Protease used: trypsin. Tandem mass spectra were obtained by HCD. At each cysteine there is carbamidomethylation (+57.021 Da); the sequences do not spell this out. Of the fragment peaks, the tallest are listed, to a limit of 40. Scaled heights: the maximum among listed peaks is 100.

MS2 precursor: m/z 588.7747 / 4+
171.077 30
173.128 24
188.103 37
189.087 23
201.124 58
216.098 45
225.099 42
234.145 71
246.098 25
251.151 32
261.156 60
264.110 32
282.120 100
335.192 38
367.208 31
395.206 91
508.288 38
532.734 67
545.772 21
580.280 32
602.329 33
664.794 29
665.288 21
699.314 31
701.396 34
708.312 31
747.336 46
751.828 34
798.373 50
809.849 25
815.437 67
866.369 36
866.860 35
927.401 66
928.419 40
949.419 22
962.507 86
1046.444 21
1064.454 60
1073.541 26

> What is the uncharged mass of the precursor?
Subtract 1.00728 from the m/z and multiply the result by 4: 2351.070 Da.

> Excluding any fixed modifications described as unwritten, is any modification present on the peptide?
No modification to report.

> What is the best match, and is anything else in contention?
IGSHIIDNSSTYHESDNFTSK
Match confidence: very high, 99%

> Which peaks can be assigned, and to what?
234.145 = y2, 264.110 = int(GSH-H2O), 282.120 = int(GSH), 335.192 = y3, 367.208 = a4, 395.206 = b4, 508.288 = b5, 532.734 = y9(2+), 664.794 = y11(2+), 699.314 = y12-H2O(2+), 708.312 = y12(2+), 751.828 = y13(2+), 798.373 = y7, 866.369 = y15(2+), 927.401 = y8, 1046.444 = y9-H2O, 1064.454 = y9

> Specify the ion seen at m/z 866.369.
m/z 866.369 is y15(2+): the last 15 residues (DNSSTYHESDNFTSK), charge 2+.

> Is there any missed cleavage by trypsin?
Missed cleavages: none.

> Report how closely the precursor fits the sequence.
The computed m/z is 588.7739; the error is therefore +1.3 ppm.